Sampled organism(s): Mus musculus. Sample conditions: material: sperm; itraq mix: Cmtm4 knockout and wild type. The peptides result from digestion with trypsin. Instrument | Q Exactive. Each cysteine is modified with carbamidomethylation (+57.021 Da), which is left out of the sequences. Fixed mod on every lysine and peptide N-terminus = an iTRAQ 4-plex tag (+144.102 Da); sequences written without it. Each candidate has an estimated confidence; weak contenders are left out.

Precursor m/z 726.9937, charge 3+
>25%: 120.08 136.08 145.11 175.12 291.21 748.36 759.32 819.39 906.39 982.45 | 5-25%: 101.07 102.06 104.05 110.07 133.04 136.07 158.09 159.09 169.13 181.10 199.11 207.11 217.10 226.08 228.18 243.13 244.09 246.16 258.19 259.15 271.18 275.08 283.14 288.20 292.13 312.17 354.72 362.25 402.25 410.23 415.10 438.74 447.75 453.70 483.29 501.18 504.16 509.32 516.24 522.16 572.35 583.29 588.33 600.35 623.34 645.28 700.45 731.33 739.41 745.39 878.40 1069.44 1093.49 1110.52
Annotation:
101.07	imm. Q
102.06	imm. E
120.08	imm. F
133.04	imm. C(cam)
136.08	imm. Y
145.11	tag ion
158.09	y1-NH3
159.09	imm. W
175.12	y1
226.08	int EN-H2O
244.09	int EN
259.15	b1
271.18	y2-NH3
275.08	int CGG
288.20	y2
292.13	int YQ
501.18	int PCEN
516.24	b3
588.33	y5
645.28	b4
731.33	y6-NH3
748.36	y6
759.32	b5
819.39	y7
878.40	a6
906.39	b6
982.45	y8
1069.44	b7
1093.49	y9-NH3
1110.52	y9
Peptide call: NPCENFYQYACGGWLR (99%)
Modified residues: only the fixed ones
Formula: C94[13C]3H135N26[15N]O27S2
Mass error: +2.7 ppm
Intensity explained: 65%
Cleavages seen: 12 of 15
Organism: Mus musculus
Neutral mass: 2177.959 Da
Order not shown by the fragments: P2-C3, G12-W14